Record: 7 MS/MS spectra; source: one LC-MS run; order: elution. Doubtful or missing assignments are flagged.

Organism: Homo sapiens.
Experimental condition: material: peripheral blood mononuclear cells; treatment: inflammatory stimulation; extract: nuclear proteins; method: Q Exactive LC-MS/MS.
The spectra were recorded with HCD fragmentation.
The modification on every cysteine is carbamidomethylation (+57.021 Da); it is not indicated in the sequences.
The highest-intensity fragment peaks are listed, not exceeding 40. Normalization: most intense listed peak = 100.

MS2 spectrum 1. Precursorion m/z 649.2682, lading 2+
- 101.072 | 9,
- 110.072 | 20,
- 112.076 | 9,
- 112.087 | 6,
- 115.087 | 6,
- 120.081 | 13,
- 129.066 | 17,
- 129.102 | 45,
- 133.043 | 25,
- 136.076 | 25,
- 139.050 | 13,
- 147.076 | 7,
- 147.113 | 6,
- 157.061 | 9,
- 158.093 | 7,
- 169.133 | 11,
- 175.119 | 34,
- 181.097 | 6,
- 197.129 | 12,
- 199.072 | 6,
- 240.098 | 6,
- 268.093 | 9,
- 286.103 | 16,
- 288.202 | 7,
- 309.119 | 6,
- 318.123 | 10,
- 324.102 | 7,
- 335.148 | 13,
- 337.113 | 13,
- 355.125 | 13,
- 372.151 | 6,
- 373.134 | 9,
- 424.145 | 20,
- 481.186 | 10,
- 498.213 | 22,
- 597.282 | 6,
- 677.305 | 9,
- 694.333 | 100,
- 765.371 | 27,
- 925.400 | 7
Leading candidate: (pyro)-QSSSCAPVYCR - 99%
Matched peaks:
- 101.072 | 9 = imm Q,
- 110.072 | 20 = none,
- 112.076 | 9 = none,
- 112.087 | 6 = imm R-NH3,
- 115.087 | 6 = none,
- 120.081 | 13 = none,
- 129.066 | 17 = none,
- 129.102 | 45 = none,
- 133.043 | 25 = imm C(cam),
- 136.076 | 25 = imm Y,
- 139.050 | 13 = none,
- 147.076 | 7 = none,
- 147.113 | 6 = none,
- 157.061 | 9 = none,
- 158.093 | 7 = y1-NH3,
- 169.133 | 11 = int. PV-CO,
- 175.119 | 34 = y1,
- 181.097 | 6 = none,
- 197.129 | 12 = int. PV,
- 199.072 | 6 = b2,
- 240.098 | 6 = none,
- 268.093 | 9 = b3-H2O,
- 286.103 | 16 = b3,
- 288.202 | 7 = none,
- 309.119 | 6 = none,
- 318.123 | 10 = y2-NH3,
- 324.102 | 7 = int. YC,
- 335.148 | 13 = y2,
- 337.113 | 13 = none,
- 355.125 | 13 = b4-H2O,
- 372.151 | 6 = none,
- 373.134 | 9 = b4,
- 424.145 | 20 = none,
- 481.186 | 10 = y3-NH3,
- 498.213 | 22 = y3,
- 597.282 | 6 = y4,
- 677.305 | 9 = y5-NH3,
- 694.333 | 100 = y5,
- 765.371 | 27 = y6,
- 925.400 | 7 = y7

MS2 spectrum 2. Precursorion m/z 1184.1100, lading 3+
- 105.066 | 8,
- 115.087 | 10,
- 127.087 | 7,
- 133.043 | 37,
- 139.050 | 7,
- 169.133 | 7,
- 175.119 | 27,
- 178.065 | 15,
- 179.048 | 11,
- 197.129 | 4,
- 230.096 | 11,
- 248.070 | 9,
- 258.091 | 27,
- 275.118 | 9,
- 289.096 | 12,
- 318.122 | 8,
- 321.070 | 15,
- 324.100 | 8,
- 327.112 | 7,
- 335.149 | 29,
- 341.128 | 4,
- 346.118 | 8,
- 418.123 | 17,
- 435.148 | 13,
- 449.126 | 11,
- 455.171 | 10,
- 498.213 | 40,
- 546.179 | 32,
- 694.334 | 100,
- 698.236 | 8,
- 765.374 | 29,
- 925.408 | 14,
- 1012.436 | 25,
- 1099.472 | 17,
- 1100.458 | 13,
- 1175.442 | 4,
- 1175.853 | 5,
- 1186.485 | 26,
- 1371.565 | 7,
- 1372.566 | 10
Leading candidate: CQPTCLSSCCGQTSCGSSCGQSSSCAPVYCR isolated at M+1 - 85%; something else - 15%
Matched peaks:
- 105.066 | 8 = none,
- 115.087 | 10 = none,
- 127.087 | 7 = none,
- 133.043 | 37 = a1,
- 139.050 | 7 = none,
- 169.133 | 7 = int. PV-CO,
- 175.119 | 27 = y1,
- 178.065 | 15 = none,
- 179.048 | 11 = none,
- 197.129 | 4 = int. PV,
- 230.096 | 11 = none,
- 248.070 | 9 = int. SC,
- 258.091 | 27 = none,
- 275.118 | 9 = none,
- 289.096 | 12 = b2,
- 318.122 | 8 = y2-NH3,
- 321.070 | 15 = int. CC,
- 324.100 | 8 = int. YC,
- 327.112 | 7 = none,
- 335.149 | 29 = y2,
- 341.128 | 4 = none,
- 346.118 | 8 = int. CGQ,
- 418.123 | 17 = none,
- 435.148 | 13 = none,
- 449.126 | 11 = none,
- 455.171 | 10 = none,
- 498.213 | 40 = y3,
- 546.179 | 32 = none,
- 694.334 | 100 = y5,
- 698.236 | 8 = none,
- 765.374 | 29 = y6,
- 925.408 | 14 = y7,
- 1012.436 | 25 = y8,
- 1099.472 | 17 = y9,
- 1100.458 | 13 = none,
- 1175.442 | 4 = none,
- 1175.853 | 5 = none,
- 1186.485 | 26 = y10,
- 1371.565 | 7 = y12,
- 1372.566 | 10 = y12 iso1

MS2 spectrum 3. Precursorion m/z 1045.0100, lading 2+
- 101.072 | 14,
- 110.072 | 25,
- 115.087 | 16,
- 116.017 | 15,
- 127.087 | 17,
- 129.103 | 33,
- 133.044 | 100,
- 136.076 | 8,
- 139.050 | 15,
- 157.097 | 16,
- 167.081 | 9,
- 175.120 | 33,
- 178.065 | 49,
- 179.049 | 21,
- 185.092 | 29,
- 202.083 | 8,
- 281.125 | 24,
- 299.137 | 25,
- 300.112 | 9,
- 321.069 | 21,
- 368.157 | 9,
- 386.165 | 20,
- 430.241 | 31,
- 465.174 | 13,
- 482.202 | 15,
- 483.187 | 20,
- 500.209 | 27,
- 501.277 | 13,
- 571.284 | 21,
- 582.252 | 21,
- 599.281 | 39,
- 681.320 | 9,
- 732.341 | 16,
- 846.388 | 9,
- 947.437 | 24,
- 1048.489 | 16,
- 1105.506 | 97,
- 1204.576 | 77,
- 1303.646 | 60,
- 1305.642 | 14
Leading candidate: SVPSNSNVVVGTTNACAPSAR isolated at M+1 - 80%; SVPSN(deam)SNVVVGTTNACAPSAR - 5%; SVPSNSN(deam)VVVGTTNACAPSAR - 5%
Matched peaks, taking the likeliest candidate:
- 101.072 | 14 = none,
- 110.072 | 25 = none,
- 115.087 | 16 = none,
- 116.017 | 15 = none,
- 127.087 | 17 = none,
- 129.103 | 33 = none,
- 133.044 | 100 = imm C(cam),
- 136.076 | 8 = none,
- 139.050 | 15 = none,
- 157.097 | 16 = none,
- 167.081 | 9 = none,
- 175.120 | 33 = y1,
- 178.065 | 49 = none,
- 179.049 | 21 = none,
- 185.092 | 29 = none,
- 202.083 | 8 = none,
- 281.125 | 24 = int. PSN-H2O,
- 299.137 | 25 = int. PSN,
- 300.112 | 9 = none,
- 321.069 | 21 = none,
- 368.157 | 9 = none,
- 386.165 | 20 = int. PSNS,
- 430.241 | 31 = y4,
- 465.174 | 13 = none,
- 482.202 | 15 = none,
- 483.187 | 20 = none,
- 500.209 | 27 = int. PSNSN,
- 501.277 | 13 = y5,
- 571.284 | 21 = none,
- 582.252 | 21 = none,
- 599.281 | 39 = int. PSNSNV,
- 681.320 | 9 = none,
- 732.341 | 16 = y7,
- 846.388 | 9 = y8,
- 947.437 | 24 = y9,
- 1048.489 | 16 = y10,
- 1105.506 | 97 = y11,
- 1204.576 | 77 = y12,
- 1303.646 | 60 = y13,
- 1305.642 | 14 = none

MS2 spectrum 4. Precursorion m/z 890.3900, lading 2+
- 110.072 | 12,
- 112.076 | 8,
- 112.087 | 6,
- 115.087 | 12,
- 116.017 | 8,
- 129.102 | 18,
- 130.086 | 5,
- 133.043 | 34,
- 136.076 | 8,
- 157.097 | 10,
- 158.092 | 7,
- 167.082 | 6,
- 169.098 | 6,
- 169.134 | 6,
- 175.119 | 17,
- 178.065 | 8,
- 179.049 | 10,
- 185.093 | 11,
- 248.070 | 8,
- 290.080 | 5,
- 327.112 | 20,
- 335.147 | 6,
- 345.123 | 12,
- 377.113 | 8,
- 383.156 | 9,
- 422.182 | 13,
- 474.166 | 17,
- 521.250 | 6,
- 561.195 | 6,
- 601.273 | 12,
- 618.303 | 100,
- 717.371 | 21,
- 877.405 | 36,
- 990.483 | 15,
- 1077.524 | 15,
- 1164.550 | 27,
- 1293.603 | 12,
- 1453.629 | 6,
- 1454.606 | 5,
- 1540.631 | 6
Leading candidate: AAPSCQ(deam)SSLCVPVSCR - 99%
Matched peaks:
- 110.072 | 12 = none,
- 112.076 | 8 = none,
- 112.087 | 6 = imm R-NH3,
- 115.087 | 12 = a2,
- 116.017 | 8 = none,
- 129.102 | 18 = none,
- 130.086 | 5 = none,
- 133.043 | 34 = imm C(cam),
- 136.076 | 8 = none,
- 157.097 | 10 = int. PS-CO,
- 158.092 | 7 = y1-NH3,
- 167.082 | 6 = int. PS-H2O,
- 169.098 | 6 = int. AP,
- 169.134 | 6 = none,
- 175.119 | 17 = y1,
- 178.065 | 8 = none,
- 179.049 | 10 = none,
- 185.093 | 11 = int. PS,
- 248.070 | 8 = int. SC,
- 290.080 | 5 = int. CQ(deam),
- 327.112 | 20 = int. PSC-H2O,
- 335.147 | 6 = y2,
- 345.123 | 12 = int. PSC,
- 377.113 | 8 = int. SCQ(deam),
- 383.156 | 9 = none,
- 422.182 | 13 = y3,
- 474.166 | 17 = int. PSCQ(deam),
- 521.250 | 6 = y4,
- 561.195 | 6 = int. PSCQ(deam)S,
- 601.273 | 12 = y5-NH3,
- 618.303 | 100 = y5,
- 717.371 | 21 = y6,
- 877.405 | 36 = y7,
- 990.483 | 15 = y8,
- 1077.524 | 15 = y9,
- 1164.550 | 27 = y10,
- 1293.603 | 12 = y11,
- 1453.629 | 6 = y12,
- 1454.606 | 5 = none,
- 1540.631 | 6 = none

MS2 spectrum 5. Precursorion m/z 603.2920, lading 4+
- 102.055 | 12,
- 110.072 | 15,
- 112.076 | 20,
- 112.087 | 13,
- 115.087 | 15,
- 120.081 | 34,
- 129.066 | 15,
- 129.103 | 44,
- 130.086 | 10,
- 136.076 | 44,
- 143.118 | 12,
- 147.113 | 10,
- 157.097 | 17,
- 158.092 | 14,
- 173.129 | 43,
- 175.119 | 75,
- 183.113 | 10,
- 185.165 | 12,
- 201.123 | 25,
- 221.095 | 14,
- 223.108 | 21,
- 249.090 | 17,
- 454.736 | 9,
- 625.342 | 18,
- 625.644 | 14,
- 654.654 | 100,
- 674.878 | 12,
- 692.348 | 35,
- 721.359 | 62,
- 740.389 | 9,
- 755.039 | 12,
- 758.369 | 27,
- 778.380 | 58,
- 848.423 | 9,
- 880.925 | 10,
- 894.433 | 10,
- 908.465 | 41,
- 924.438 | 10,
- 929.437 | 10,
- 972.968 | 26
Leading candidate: M(ox)TSISYRPACYRPCYSILR - 90%
Matched peaks:
- 102.055 | 12 = none,
- 110.072 | 15 = none,
- 112.076 | 20 = none,
- 112.087 | 13 = imm R-NH3,
- 115.087 | 15 = none,
- 120.081 | 34 = none,
- 129.066 | 15 = none,
- 129.103 | 44 = none,
- 130.086 | 10 = none,
- 136.076 | 44 = imm Y,
- 143.118 | 12 = none,
- 147.113 | 10 = none,
- 157.097 | 17 = none,
- 158.092 | 14 = y1-NH3,
- 173.129 | 43 = int. SI-CO,
- 175.119 | 75 = y1,
- 183.113 | 10 = int. SI-H2O,
- 185.165 | 12 = none,
- 201.123 | 25 = int. SI,
- 221.095 | 14 = a2,
- 223.108 | 21 = none,
- 249.090 | 17 = b2,
- 454.736 | 9 = y7^2,
- 625.342 | 18 = none,
- 625.644 | 14 = y14^3,
- 654.654 | 100 = y15^3,
- 674.878 | 12 = none,
- 692.348 | 35 = y16^3,
- 721.359 | 62 = y17^3,
- 740.389 | 9 = none,
- 755.039 | 12 = y18^3,
- 758.369 | 27 = none,
- 778.380 | 58 = y12^2,
- 848.423 | 9 = none,
- 880.925 | 10 = none,
- 894.433 | 10 = none,
- 908.465 | 41 = y7,
- 924.438 | 10 = none,
- 929.437 | 10 = none,
- 972.968 | 26 = y15-NH3^2

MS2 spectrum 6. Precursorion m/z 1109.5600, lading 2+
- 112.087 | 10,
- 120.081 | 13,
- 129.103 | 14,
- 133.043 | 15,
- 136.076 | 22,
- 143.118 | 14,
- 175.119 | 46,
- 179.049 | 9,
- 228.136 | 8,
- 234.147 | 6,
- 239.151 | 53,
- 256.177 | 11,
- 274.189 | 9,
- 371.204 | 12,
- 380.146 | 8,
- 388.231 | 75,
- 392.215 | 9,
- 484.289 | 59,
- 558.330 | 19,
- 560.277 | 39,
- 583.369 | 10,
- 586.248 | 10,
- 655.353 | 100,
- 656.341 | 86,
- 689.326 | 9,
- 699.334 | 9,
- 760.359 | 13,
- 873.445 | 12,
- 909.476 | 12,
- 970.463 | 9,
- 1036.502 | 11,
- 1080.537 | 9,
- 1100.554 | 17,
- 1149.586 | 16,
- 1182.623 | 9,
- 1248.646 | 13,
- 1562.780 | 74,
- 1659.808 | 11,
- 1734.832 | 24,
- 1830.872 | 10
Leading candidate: VRIN(deam)GDGQEVLYLAEGDNVR - 99%
Matched peaks:
- 112.087 | 10 = imm R-NH3,
- 120.081 | 13 = none,
- 129.103 | 14 = none,
- 133.043 | 15 = none,
- 136.076 | 22 = imm Y,
- 143.118 | 14 = none,
- 175.119 | 46 = y1,
- 179.049 | 9 = none,
- 228.136 | 8 = none,
- 234.147 | 6 = none,
- 239.151 | 53 = b2-NH3,
- 256.177 | 11 = b2,
- 274.189 | 9 = y2,
- 371.204 | 12 = y3-NH3,
- 380.146 | 8 = none,
- 388.231 | 75 = y3,
- 392.215 | 9 = none,
- 484.289 | 59 = b4,
- 558.330 | 19 = none,
- 560.277 | 39 = y5,
- 583.369 | 10 = none,
- 586.248 | 10 = none,
- 655.353 | 100 = none,
- 656.341 | 86 = b6,
- 689.326 | 9 = y6,
- 699.334 | 9 = none,
- 760.359 | 13 = y7,
- 873.445 | 12 = y8,
- 909.476 | 12 = none,
- 970.463 | 9 = b9,
- 1036.502 | 11 = y9,
- 1080.537 | 9 = none,
- 1100.554 | 17 = precursor-H2O^2,
- 1149.586 | 16 = y10,
- 1182.623 | 9 = b11,
- 1248.646 | 13 = y11,
- 1562.780 | 74 = y14,
- 1659.808 | 11 = y15-H2O,
- 1734.832 | 24 = y16,
- 1830.872 | 10 = b17

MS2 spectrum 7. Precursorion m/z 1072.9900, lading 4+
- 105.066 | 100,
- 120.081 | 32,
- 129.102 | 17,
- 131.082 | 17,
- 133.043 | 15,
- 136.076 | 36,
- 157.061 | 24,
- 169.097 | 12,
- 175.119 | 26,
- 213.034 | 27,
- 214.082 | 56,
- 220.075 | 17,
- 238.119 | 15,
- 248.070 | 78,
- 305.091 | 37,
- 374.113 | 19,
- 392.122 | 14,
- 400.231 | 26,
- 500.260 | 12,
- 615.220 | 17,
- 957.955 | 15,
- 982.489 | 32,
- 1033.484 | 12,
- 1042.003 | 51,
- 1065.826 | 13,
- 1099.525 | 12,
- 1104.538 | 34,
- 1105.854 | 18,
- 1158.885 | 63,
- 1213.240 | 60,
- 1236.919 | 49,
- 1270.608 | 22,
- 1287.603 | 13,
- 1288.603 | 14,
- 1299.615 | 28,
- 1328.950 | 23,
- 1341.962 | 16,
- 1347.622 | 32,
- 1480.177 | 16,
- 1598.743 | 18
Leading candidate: SCGSSTAYYVPRPCQGSSFLPASFFSSSCLPVSCRPQR isolated at M+1 - 85%; SCGSSTAYYVPRPCQ(deam)GSSFLPASFFSSSCLPVSCRPQR - 5%
Matched peaks, taking the likeliest candidate:
- 105.066 | 100 = none,
- 120.081 | 32 = imm F,
- 129.102 | 17 = none,
- 131.082 | 17 = none,
- 133.043 | 15 = imm C(cam),
- 136.076 | 36 = imm Y,
- 157.061 | 24 = none,
- 169.097 | 12 = int. PA,
- 175.119 | 26 = y1,
- 213.034 | 27 = none,
- 214.082 | 56 = none,
- 220.075 | 17 = a2,
- 238.119 | 15 = none,
- 248.070 | 78 = b2,
- 305.091 | 37 = b3,
- 374.113 | 19 = b4-H2O,
- 392.122 | 14 = b4,
- 400.231 | 26 = y3,
- 500.260 | 12 = y8^2,
- 615.220 | 17 = none,
- 957.955 | 15 = y16^2,
- 982.489 | 32 = y8-NH3,
- 1033.484 | 12 = y18-NH3^2,
- 1042.003 | 51 = y18^2,
- 1065.826 | 13 = none,
- 1099.525 | 12 = none,
- 1104.538 | 34 = y29^3,
- 1105.854 | 18 = none,
- 1158.885 | 63 = y30^3,
- 1213.240 | 60 = y31^3,
- 1236.919 | 49 = y32^3,
- 1270.608 | 22 = y33^3,
- 1287.603 | 13 = y23^2,
- 1288.603 | 14 = none,
- 1299.615 | 28 = y34^3,
- 1328.950 | 23 = none,
- 1341.962 | 16 = none,
- 1347.622 | 32 = y36^3,
- 1480.177 | 16 = y26^2,
- 1598.743 | 18 = none